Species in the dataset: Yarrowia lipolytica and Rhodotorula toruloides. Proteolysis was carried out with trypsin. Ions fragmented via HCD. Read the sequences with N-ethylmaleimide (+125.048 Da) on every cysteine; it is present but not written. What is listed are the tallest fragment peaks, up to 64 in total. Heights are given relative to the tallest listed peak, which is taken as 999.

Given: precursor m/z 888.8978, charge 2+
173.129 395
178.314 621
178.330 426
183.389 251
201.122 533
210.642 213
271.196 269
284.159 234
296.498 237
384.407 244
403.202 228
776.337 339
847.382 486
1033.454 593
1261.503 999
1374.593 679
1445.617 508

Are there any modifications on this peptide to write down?
No.

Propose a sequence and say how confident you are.
SIMALCWAEAENGEK, probability 0.99

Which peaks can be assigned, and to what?
1261.503: y10 | 1374.593: y11 | 1033.454: y9 | 201.122: b2 | 1445.617: y12 | 847.382: y8 | 173.129: a2 | 776.337: y7 | 403.202: b4